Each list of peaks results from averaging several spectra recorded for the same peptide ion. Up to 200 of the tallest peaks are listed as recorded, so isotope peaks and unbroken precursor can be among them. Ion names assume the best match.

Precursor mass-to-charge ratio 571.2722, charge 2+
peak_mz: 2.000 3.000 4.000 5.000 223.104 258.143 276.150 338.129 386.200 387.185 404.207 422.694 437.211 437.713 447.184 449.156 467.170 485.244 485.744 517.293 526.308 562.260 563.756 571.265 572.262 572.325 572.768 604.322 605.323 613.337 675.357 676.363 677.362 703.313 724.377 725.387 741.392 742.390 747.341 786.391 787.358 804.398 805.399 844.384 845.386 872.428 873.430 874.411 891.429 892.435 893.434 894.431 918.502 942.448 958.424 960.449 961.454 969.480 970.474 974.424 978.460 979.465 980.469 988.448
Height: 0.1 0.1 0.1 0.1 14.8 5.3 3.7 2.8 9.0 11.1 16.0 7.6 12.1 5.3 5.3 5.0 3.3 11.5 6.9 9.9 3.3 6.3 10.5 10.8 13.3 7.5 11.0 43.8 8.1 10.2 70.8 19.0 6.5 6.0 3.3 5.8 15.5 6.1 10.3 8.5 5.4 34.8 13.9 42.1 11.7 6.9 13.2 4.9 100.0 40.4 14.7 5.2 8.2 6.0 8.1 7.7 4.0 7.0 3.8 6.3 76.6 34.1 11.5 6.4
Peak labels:
ion	m/z
y2	276.15
y3	404.21
y4	517.29
y5	604.32
y6	675.36
y7	804.40
y8	891.43
y9	978.46
b3	338.13
b4	467.17
y2-H2O	258.14
y3-H2O	386.20
y3-NH3	387.19
y7-H2O	786.39
y8-H2O^2+	437.21
y9-H2O	960.45
b4-H2O	449.16
a2	223.10
precursor-H2O^2+	562.26
precursor^2+	571.27
y8-H2O^2+ 13C	437.71
y5 13C	605.32
y6 13C	676.36
y6 13C2	677.36
y7 13C	805.40
y8 13C	892.44
y8 13C2	893.43
y8 13C3	894.43
y9-H2O 13C	961.45
y9 13C	979.47
y9 13C2	980.47
What it could be:
- YSSEASIQEK	99%
Calculated mass: 1140.5299 Da; Matched intensity: 70%; Bonds covered: 8 of 9; Stretches of unproven order: E9-K10

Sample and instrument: The material is from Zea mays. The experiment used CID for fragmentation.